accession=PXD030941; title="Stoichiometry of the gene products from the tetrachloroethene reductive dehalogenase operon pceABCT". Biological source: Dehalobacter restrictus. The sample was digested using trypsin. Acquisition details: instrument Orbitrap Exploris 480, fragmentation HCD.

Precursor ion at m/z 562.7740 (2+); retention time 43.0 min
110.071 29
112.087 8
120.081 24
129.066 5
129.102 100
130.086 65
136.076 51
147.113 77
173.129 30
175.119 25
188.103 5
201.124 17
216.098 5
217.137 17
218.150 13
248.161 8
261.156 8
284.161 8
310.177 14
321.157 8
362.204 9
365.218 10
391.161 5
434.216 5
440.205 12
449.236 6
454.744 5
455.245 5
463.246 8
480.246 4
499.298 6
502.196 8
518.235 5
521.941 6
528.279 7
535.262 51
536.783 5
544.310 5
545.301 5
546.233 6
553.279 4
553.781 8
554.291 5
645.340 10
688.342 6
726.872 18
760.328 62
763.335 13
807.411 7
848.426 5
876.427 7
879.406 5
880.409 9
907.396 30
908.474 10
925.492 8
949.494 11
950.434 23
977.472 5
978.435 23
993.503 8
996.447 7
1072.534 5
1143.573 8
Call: MLERDDFAK (confidence 99%)
Modifications: none; Monoisotopic mass: 1123.5332 Da; Bonds covered: 6 of 8; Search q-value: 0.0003; Source protein: Tyrosine--tRNA ligase (tyrS, A0A857DPG7); Position in protein: 163-171; Order not fixed by the main ion series: E3-D5
What each peak is: {"112.087": "imm R-NH3", "120.081": "imm F", "129.102": "y1-H2O", "130.086": "y1-NH3", "147.113": "y1", "201.124": "y2-NH3", "217.137": "a2", "218.150": "y2", "365.218": "y3", "480.246": "y4", "760.328": "b6", "879.406": "a7", "880.409": "y7", "907.396": "b7", "950.434": "a8", "978.435": "b8", "993.503": "y8"}